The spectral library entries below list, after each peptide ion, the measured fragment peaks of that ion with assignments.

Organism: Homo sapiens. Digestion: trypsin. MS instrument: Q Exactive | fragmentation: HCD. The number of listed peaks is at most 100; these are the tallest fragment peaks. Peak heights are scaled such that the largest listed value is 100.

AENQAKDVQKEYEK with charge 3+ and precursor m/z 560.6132
101.071|8 <Q immonium>
102.055|27 <E immonium>
129.102|55 <y(1)-H2O>
130.086|24 <y(1)-NH3>
132.077|14
136.075|5 <Y immonium>
147.113|32 <y(1)>
155.081|23
157.133|5
173.092|100 <a(2)>
185.128|7
200.139|5 <internal AK>
201.087|59 <b(2)>
226.082|13
240.134|8
243.109|25 <internal NQ>
258.108|4
258.144|11 <y(2)-H2O>
276.156|11 <y(2)>
288.119|12
293.113|4 <internal EY>
297.119|6 <b(3)-H2O>
303.872|4
314.146|10 <internal NQA>
315.129|7 <b(3)>
332.156|7
348.681|5 <y(5)++>
354.139|4
359.156|14
401.202|3
403.704|5 <y(6)-H2O++>
404.197|6 <y(6)-NH3++>
412.182|5
414.713|5
425.214|5
430.193|11
439.218|19 <y(3)>
443.188|6 <b(4)>
454.229|5
462.245|22 <y(7)++>
472.239|10
482.238|4
482.571|6
488.245|6
493.919|12 <y(12)+++>
514.225|5 <b(5)>
519.758|6 <y(8)++>
525.259|9
530.929|14
536.932|7 <y(13)+++>
540.239|5
543.272|6
544.754|9
548.604|4
548.934|6
550.251|11 <y(4)-H2O>
554.939|6 <precursor-NH3+++>
557.267|8
568.261|24 <y(4)>
583.805|14 <y(9)++>
610.808|5 <y(10)-NH3++>
619.323|42 <y(10)++>
621.306|4 <b(11)++>
656.334|4
665.837|4
667.317|6
667.827|4
668.301|4
674.349|14 <y(11)-H2O++>
674.842|31 <y(11)-NH3++>
676.327|4
683.353|13 <y(11)++>
688.342|4
688.845|4
696.355|37 <y(5)>
722.855|11
723.352|14
731.370|7 <y(12)-H2O++>
731.861|32 <y(12)-NH3++>
740.375|81 <y(12)++>
757.346|23 <b(7)>
767.362|6 <b(13)++>
776.365|3
784.392|4
787.379|6
795.889|10 <y(13)-H2O++>
796.385|15 <y(13)-NH3++>
804.894|18 <y(13)++>
807.389|10 <y(6)-NH3>
810.381|6
824.414|16 <y(6)>
856.414|9 <b(8)>
923.482|13 <y(7)>
984.470|5 <b(9)>
1020.501|6 <y(8)-H2O>
1021.490|5 <y(8)-NH3>
1038.509|29 <y(8)>
1091.536|5
1166.602|13 <y(9)>
1237.639|12 <y(10)>
Probability: 0.99

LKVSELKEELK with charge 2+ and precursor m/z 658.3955
102.056|2 <E immonium>
102.398|1
110.072|2
119.398|1
120.081|2
129.102|100 <y(1)-H2O>
129.108|2
130.086|6 <y(1)-NH3>
136.076|3
141.102|2
147.112|16 <y(1)>
169.097|2
169.134|2
175.119|3
197.165|3
208.845|2
208.854|6
220.671|1
227.138|2
242.186|28 <b(2)>
250.119|2
256.165|12
260.196|12 <y(2)>
262.154|1
277.055|2
285.345|2
286.139|1
302.551|1
303.877|3
323.243|6 <b(3)-H2O>
341.254|15 <b(3)>
371.231|3 <y(3)-H2O>
385.207|2
386.208|2
409.227|2
429.236|2 <internal VSEL>
457.280|1
481.286|2
487.257|2
497.134|1
498.309|1
500.269|3 <y(4)-H2O>
510.275|1
512.141|2
516.320|2
518.281|7 <y(4)>
537.804|7 <y(9)++>
545.338|2
557.328|2 <b(5)>
570.809|1
585.244|2
592.846|1 <y(10)-H2O++>
593.345|2 <y(10)-H2O++ isotope>
601.852|21 <y(10)++>
613.352|2
622.803|3
623.360|2
630.359|2
646.377|6 <y(5)>
649.391|6 <precursor-H2O++>
668.356|2
670.409|2 <b(6)>
686.365|2
716.347|2
741.459|7
759.458|9 <y(6)>
787.411|2
792.415|2
815.413|2
829.430|3
830.420|2
888.500|8 <y(7)>
924.094|1
928.494|6
974.510|2
975.533|50 <y(8)>
1038.586|2 <b(9)-H2O>
1056.593|10 <b(9)>
1058.667|2
1074.603|61 <y(9)>
1146.544|3
1147.539|3
1169.677|3 <b(10)>
Probability: 0.99

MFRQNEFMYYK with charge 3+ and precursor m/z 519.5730
101.071|5 <Q immonium>
102.055|15 <E immonium>
104.053|69 <M immonium>
110.071|12
120.081|100 <F immonium>
129.102|44 <y(1)-H2O>
130.086|27 <y(1)-NH3>
132.080|4
136.076|73 <Y immonium>
142.123|13
147.113|44 <y(1)>
152.106|6
159.091|4
175.119|14
185.091|4
186.124|8
187.144|22
203.117|5
206.100|9
215.139|12
217.082|4
221.128|20
231.112|4
235.107|6
249.123|6
251.121|27 <a(2)>
263.103|10
267.116|10 <internal MY-CO>
279.116|13 <b(2)>
287.149|5
292.165|8 <y(2)-H2O>
295.110|13 <internal MY>
299.061|6
299.139|12
302.193|5
303.879|5
304.176|5 <internal FR>
310.176|54 <y(2)>
318.123|19
322.689|9
339.162|4 <b(5)++>
345.158|5
364.150|10
389.685|5
395.171|4 <b(6)-NH3++>
403.684|4 <b(6)++>
428.260|6
433.275|5
435.216|5 <b(3)>
442.178|7 <internal FMY>
447.186|6
454.706|5
473.239|33 <y(3)>
488.260|10
498.265|5
502.243|8
503.571|4
528.250|6 <internal RQNE>
540.785|4
546.279|6 <internal FRQN>
547.317|5
563.272|7 <b(4)>
598.298|4
604.278|34 <y(4)>
639.799|12 <y(9)++>
644.371|39
647.321|6
649.322|4 <a(5)>
660.291|7 <b(5)-NH3>
671.833|5
672.336|5
675.320|17
677.318|22 <b(5)>
678.312|6
704.329|5 <y(10)-H2O++>
704.821|10 <y(10)-NH3++>
713.333|36 <y(10)++>
731.404|33
751.346|24 <y(5)>
778.368|13 <a(6)>
789.334|10 <b(6)-NH3>
806.360|34 <b(6)>
822.388|10
878.473|26
880.388|5 <y(6)>
925.434|7 <a(7)>
936.408|9 <b(7)-NH3>
937.399|4
941.425|4
953.428|19 <b(7)>
969.423|7
979.518|15
1080.566|9
1084.464|5 <b(8)>
1088.496|11
1099.467|5
1116.488|16
1195.590|9
1251.553|6
1279.566|7
Probability: 0.99